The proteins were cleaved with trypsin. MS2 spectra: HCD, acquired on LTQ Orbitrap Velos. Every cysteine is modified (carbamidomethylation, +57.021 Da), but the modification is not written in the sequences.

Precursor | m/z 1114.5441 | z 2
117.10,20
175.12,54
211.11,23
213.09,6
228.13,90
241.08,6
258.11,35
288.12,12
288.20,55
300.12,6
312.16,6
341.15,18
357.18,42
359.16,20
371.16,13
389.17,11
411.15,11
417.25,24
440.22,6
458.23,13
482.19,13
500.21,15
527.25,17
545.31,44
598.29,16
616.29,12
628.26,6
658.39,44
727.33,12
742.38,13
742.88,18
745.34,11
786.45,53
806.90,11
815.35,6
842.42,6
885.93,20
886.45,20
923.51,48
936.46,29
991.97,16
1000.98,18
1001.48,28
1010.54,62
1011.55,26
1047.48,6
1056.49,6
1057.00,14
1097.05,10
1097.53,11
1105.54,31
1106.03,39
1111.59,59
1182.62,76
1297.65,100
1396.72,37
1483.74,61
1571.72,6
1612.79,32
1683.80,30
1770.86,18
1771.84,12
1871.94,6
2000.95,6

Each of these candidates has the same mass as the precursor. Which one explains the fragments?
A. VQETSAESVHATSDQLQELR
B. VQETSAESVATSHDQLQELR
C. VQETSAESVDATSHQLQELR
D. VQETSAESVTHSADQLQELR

Chosen: C (VQETSAESVDATSHQLQELR). Matched b and y ions stand at 25 for A, 25 for B, 28 for C and 25 for D.

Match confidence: 99%
Annotation: y1 175.12 | b2-17 211.11 | b2 228.13 | internal QE 258.11 | internal SAE 288.12 | y2 288.20 | internal QET-18 341.15 | b3 357.18 | internal QET 359.16 | internal ETSA 389.17 | y3 417.25 | b4-18 440.22 | b4 458.23 | b5-18 527.25 | y4 545.31 | b6-18 598.29 | b6 616.29 | y5 658.39 | b7-18 727.33 | y13^2 742.38 | y13^2 isotope 742.88 | b7 745.34 | y6 786.45 | y14^2 806.90 | y15^2 842.42 | y16^2 885.93 | y7 923.51 | y17^2 936.46 | y18-18^2 991.97 | y18^2 1000.98 | y18^2 isotope 1001.48 | y8 1010.54 | y19-17^2 1056.49 | y19-17^2 isotope 1057.00 | parent-18^2 1105.54 | parent-17^2 1106.03 | y9 1111.59 | y10 1182.62 | y11 1297.65 | y12 1396.72 | y13 1483.74 | y14 1612.79 | b16 1683.80 | y16 1770.86 | y18 2000.95